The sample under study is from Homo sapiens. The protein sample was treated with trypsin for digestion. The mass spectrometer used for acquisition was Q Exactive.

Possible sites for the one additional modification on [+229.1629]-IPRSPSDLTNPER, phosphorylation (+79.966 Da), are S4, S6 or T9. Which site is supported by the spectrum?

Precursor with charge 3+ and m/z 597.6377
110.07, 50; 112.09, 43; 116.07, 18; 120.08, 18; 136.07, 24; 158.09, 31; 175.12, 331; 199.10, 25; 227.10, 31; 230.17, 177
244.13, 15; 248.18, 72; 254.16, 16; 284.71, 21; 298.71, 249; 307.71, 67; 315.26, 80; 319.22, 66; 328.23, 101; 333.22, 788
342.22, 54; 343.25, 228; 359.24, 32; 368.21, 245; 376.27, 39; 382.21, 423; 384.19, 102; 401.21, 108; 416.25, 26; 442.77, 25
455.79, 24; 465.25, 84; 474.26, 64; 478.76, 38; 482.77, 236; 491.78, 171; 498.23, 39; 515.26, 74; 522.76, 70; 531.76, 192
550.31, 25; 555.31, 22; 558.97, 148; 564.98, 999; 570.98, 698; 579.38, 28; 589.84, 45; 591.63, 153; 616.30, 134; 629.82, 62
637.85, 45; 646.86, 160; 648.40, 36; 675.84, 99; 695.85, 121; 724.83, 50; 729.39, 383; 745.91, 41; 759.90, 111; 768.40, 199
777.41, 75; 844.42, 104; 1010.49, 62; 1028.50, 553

Site = S4; peptide = [+229.1629]-IPRS[+79.9663]PSDLTNPER. Putting the modification on S4 matches b4++ at 382.21 and y9 at 1028.50; putting it on S6 does not. For b4++ at 382.21, y6 at 729.39 and y9 at 1028.50, S4 gives a match and placement on T9 gives none.

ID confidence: very high, 99%
Peak labels:
* 112.09 = imm. R-NH3
* 158.09 = y1-NH3
* 175.12 = y1
* 227.10 = internal-PE
* 230.17 = tag ion
* 298.71 = b3++
* 315.26 = a1
* 333.22 = b4-H3PO4++
* 343.25 = b1
* 382.21 = b4++
* 384.19 = y3-NH3
* 401.21 = y3
* 465.25 = b6-H2O++
* 482.77 = b7-H3PO4++
* 498.23 = y4-NH3
* 515.26 = y4
* 522.76 = b7-H2O++
* 531.76 = b7++
* 564.98 = prec-H3PO4+++
* 579.38 = b3-NH3
* 589.84 = b9-H3PO4++
* 591.63 = prec-H2O+++
* 616.30 = y5
* 629.82 = b9-H2O++
* 646.86 = b10-H3PO4++
* 675.84 = y12-H3PO4++
* 695.85 = b10++
* 724.83 = y12++
* 729.39 = y6
* 759.90 = b12-H3PO4++
* 844.42 = y7
* 1010.49 = y9-H2O
* 1028.50 = y9